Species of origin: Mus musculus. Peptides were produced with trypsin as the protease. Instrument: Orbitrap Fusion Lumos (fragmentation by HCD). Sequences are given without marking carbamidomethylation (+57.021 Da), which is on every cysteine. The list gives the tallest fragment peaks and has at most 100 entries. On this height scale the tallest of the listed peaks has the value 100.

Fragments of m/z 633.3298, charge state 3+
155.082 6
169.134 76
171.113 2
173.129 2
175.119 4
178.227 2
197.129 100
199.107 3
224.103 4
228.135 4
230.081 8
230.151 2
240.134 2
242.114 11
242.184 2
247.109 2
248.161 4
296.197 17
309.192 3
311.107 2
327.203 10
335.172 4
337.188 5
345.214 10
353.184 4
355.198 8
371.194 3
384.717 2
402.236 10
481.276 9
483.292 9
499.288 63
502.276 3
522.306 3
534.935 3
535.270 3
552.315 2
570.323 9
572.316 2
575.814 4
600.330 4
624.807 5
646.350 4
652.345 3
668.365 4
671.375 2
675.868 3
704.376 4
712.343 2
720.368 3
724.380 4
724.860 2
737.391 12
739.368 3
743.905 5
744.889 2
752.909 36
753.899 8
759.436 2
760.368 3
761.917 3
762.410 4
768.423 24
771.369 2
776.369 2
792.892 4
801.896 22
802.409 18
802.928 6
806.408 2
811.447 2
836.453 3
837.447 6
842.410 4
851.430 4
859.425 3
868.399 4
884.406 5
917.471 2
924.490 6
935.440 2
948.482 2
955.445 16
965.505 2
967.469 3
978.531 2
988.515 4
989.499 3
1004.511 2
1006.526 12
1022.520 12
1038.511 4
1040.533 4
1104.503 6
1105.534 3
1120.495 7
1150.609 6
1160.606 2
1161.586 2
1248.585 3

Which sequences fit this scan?
  PVVPGSLKGQS(+79.97)PTAPGPTK, very high

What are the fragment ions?
197.129: b2+ | 169.134: a2+ | 499.288: y5+ | 752.909: y16-H3PO4++ | 768.423: y8+ | 801.896: y16++ | 296.197: b3+ | 1022.520: y11-H3PO4+ | 242.114: int. PGS | 345.214: y3+ | 327.203: y3-H2O+ | 402.236: y4+ | 481.276: y5-H2O+ | 570.323: y6+ | 483.292: int. PGSLK | 355.198: int. PGSL | 1120.495: y11+ | 155.082: int. PG | 837.447: y9-H3PO4+ | 1150.609: y12-H3PO4+ | 624.807: y12++ | 224.103: int. PGS-H2O | 353.184: int. PGPT | 248.161: y2+ | 851.430: y17++ | 704.376: y15-H3PO4++ | 575.814: y12-H3PO4++ | 792.892: y16-H2O++ | 842.410: y17-H2O++ | 535.270: y16+++ isotope | 534.935: y16+++ | 199.107: int. PT | 675.868: y14-H3PO4++ | 1248.585: y12+ | 552.315: y6-H2O+ | 671.375: y7+ | 171.113: int. PT-CO | 965.505: y10-H3PO4+ | 384.717: y8++ | 724.860: y14++ | 230.151: y2-H2O+ | 935.440: y9+